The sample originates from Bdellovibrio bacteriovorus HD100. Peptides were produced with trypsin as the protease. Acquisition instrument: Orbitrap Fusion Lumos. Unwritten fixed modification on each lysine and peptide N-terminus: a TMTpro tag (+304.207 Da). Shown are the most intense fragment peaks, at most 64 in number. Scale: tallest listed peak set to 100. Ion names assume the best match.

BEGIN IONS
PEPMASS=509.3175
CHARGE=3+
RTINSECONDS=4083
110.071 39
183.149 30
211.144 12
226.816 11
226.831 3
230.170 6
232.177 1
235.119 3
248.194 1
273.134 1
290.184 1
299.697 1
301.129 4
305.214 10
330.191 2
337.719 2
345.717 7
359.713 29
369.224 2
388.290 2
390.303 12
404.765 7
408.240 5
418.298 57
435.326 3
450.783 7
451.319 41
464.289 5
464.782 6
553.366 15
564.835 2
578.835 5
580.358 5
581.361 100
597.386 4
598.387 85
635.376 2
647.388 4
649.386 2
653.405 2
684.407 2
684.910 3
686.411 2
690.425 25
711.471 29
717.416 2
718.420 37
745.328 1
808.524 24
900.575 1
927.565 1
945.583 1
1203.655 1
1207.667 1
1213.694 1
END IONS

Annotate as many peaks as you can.
451.319	y1
598.387	y2
299.697	y2++
711.471	y3
808.524	y4
404.765	y4++
945.583	y5
418.298	b1
581.361	b2
718.420	b3
359.713	b3++
408.240	b4++
464.782	b5++
390.303	a1
553.366	a2
690.425	a3
183.149	internal PL-CO
211.144	internal PL
235.119	internal HP
273.134	internal YH-CO
301.129	internal YH
110.071	immonium H
305.214	intact tag

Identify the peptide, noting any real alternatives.
1. LYHPLFK (prob. 99%)

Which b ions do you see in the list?
b1, b2, b3, b4 and b5.

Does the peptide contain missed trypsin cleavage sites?
The peptide contains none.

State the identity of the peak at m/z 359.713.
m/z 359.713 represents b3++, namely the first 3 residues (LYH), charge 2+.